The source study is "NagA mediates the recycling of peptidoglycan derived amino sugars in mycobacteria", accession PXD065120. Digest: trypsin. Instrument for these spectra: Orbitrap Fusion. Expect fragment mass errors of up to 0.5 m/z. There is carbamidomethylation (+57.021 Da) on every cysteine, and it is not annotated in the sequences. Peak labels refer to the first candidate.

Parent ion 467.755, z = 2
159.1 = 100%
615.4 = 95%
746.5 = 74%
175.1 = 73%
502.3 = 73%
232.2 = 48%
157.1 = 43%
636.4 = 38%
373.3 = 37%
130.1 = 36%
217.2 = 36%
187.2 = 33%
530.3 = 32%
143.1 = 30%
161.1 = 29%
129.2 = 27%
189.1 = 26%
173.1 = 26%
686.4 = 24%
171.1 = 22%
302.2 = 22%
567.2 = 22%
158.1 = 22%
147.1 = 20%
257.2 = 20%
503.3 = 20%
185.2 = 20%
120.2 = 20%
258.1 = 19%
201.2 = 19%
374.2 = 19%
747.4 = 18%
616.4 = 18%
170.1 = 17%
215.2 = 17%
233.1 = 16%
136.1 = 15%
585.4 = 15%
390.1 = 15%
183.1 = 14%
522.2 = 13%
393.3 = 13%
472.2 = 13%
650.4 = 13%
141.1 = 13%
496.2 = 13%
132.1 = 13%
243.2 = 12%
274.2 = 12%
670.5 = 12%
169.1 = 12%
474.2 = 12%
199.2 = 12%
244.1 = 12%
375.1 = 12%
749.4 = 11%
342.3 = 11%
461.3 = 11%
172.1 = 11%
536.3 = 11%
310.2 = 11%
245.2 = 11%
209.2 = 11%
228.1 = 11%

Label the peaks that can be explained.
175.1: y1; 274.2: y2; 373.3: y3; 502.3: y4; 615.4: y5; 746.5: y6; 189.1: b2; 157.1: y1-H2O; 257.2: y2-NH3; 171.1: b2-H2O; 302.2: b3-H2O; 161.1: a2; 503.3: y4 13C; 616.4: y5 13C; 747.4: y6 13C

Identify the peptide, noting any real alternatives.
STMLEVVR
Estimated probability: 0.99

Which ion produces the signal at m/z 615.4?
m/z 615.4, ion y5, the last 5 residues (LEVVR), charge 1+.

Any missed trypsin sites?
Missed cleavages: none.

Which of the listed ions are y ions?
y1, y2, y3, y4, y5 and y6.